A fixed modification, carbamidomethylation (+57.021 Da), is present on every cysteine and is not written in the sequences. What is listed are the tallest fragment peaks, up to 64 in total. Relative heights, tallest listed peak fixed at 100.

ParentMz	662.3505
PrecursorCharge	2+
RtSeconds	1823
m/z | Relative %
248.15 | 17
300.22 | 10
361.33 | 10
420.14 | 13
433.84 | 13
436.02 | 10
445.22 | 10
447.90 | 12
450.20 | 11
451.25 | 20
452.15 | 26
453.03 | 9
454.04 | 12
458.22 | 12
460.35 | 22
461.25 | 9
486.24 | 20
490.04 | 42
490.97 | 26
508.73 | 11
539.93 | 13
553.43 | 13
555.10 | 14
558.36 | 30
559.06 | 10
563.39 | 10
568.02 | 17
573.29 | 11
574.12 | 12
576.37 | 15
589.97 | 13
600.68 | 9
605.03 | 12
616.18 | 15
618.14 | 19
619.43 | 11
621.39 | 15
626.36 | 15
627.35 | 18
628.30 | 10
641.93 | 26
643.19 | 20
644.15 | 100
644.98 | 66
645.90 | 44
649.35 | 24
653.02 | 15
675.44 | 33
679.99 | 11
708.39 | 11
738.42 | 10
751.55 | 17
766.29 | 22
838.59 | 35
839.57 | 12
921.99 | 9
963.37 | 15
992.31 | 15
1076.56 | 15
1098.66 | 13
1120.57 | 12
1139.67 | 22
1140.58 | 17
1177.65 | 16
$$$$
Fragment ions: 248.15 = y2 +TK, 361.33 = y3 +I, 460.35 = y4 +V, 675.44 = y6 +SQ, 838.59 = y7 +Y, 1139.67 = y9 +DW, 300.22 = b3 +LAD, 486.24 = b4 +W, 649.35 = b5 +Y, 1076.56 = b9, 1177.65 = b10 +T, 458.22 = a4, 621.39 = a5, 708.39 = a6, 461.25 = y4 13C, 839.57 = y7 13C, 1140.58 = y9 13C
Peptide matches:
1) LADWYSQVITK (secure, 99%)
Mods: none; Elemental formula: C62H94N14O18; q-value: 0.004; Protein match: Bifunctional glutamate/proline--tRNA ligase (EPRS1, P07814); Position in protein: 1024-1034; Species: Homo sapiens; Measured neutral mass: 1322.686 Da; Order not shown by the fragments: L1-A2, S6-Q7

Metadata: Sample source (organism): Homo sapiens. Conditions of this sample: strain: HEK293T; material: cells (anti-Flag affinity purification eluate); treatment: bait: Flag-tagged IARS1 construct; extract: anti-Flag immunoprecipitation, in-gel trypsin digest. The digestion used trypsin. Note that the instrument was Orbitrap Fusion Lumos. Fragments were measured at unit resolution, so match them within 0.5 m/z.